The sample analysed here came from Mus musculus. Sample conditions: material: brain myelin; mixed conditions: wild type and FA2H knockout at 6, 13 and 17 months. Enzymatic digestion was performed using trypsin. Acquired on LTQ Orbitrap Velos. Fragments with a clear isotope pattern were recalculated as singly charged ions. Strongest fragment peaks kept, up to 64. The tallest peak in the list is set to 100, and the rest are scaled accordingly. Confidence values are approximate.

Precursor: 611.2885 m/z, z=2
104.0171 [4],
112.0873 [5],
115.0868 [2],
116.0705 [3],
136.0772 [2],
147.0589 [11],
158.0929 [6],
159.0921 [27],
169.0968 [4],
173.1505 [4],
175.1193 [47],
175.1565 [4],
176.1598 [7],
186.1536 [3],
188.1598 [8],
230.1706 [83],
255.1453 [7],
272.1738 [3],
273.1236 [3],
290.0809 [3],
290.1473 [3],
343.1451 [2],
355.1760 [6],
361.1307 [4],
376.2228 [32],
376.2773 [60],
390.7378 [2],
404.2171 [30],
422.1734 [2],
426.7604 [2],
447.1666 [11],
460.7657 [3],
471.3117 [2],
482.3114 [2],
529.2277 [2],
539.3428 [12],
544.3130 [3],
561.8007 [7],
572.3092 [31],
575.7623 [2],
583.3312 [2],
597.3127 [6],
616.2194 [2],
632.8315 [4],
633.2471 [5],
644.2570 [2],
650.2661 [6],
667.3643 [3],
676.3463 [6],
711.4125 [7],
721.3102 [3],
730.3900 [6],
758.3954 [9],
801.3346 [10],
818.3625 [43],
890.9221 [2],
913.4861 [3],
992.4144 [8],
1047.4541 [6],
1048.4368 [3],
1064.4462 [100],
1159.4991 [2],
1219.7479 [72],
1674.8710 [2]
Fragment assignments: 175.1193 (y1); 290.1473 (y2); 650.2661 (y4); 721.3102 (y5); 818.3625 (y6); 404.2171 (b1); 572.3092 (b3); 758.3954 (b4); 1047.4541 (b6); 158.0929 (y1-NH3); 273.1236 (y2-NH3); 447.1666 (y3-NH3); 633.2471 (y4-NH3); 801.3346 (y6-NH3); 376.2228 (a1); 544.3130 (a3); 730.3900 (a4); 355.1760 (int PAW); 529.2277 (int PAWC[Propionamide]); 112.0873 (immonium R-NH3); 159.0921 (immonium W); 230.1706 (cleaved tag)
Best match: [TMT6plex]-C[Propionamide]PAWC[Propionamide]DR
How sure: 99%
Next best: nothing close
Backbone bonds with an ion: 6 of 6; Order taken from the database: none